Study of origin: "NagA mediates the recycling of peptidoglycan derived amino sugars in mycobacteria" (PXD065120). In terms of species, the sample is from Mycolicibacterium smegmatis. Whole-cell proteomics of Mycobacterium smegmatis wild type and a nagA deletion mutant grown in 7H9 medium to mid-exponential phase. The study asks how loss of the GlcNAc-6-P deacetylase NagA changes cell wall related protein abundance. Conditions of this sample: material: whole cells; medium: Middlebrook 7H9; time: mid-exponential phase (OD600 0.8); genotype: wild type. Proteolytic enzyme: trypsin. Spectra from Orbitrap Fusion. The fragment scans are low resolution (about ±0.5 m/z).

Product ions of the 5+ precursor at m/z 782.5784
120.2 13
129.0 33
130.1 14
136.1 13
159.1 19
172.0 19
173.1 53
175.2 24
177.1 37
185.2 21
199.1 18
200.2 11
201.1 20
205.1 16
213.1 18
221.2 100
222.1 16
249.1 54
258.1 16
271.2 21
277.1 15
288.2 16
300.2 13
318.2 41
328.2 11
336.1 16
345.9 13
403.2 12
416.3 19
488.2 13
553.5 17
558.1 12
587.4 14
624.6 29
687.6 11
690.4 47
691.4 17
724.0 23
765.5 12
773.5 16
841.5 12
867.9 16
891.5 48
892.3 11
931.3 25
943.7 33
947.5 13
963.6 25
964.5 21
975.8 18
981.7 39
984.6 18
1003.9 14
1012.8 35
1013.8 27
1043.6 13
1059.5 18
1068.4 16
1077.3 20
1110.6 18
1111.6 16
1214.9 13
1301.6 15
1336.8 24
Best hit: TFSIGFESVNGVAGDEFKYSDIVAQHFGTDHHQIR - 99%
Modifications: none
Molecular formula: C175H254N48O55
Calculated monoisotopic mass: 3907.8554 Da
Precursor mass error: +0.1 ppm
Bond coverage: 15 of 34
Taxon: Mycolicibacterium smegmatis
Peak labels:
120.2 13 Imm-F
129.0 33 ?
130.1 14 ?
136.1 13 Imm-Y
159.1 19 ?
172.0 19 ?
173.1 53 ?
175.2 24 y1
177.1 37 ?
185.2 21 ?
199.1 18 ?
200.2 11 ?
201.1 20 ?
205.1 16 ?
213.1 18 ?
221.2 100 a2
222.1 16 ?
249.1 54 b2
258.1 16 ?
271.2 21 y2-17
277.1 15 ?
288.2 16 y2
300.2 13 ?
318.2 41 b3-18
328.2 11 ?
336.1 16 b3
345.9 13 y5^2
403.2 12 ?
416.3 19 y3
488.2 13 b5-18
553.5 17 y4
558.1 12 ?
587.4 14 ?
624.6 29 ?
687.6 11 ?
690.4 47 y5
691.4 17 y5 isotope
724.0 23 y12^2
765.5 12 ?
773.5 16 y13^2
841.5 12 ?
867.9 16 ?
891.5 48 y23^3
892.3 11 ?
931.3 25 y16^2
943.7 33 b18^2
947.5 13 ?
963.6 25 y8
964.5 21 ?
975.8 18 ?
981.7 39 ?
984.6 18 ?
1003.9 14 ?
1012.8 35 y17^2
1013.8 27 ?
1043.6 13 ?
1059.5 18 ?
1068.4 16 ?
1077.3 20 ?
1110.6 18 y9
1111.6 16 ?
1214.9 13 y20^2
1301.6 15 ?
1336.8 24 ?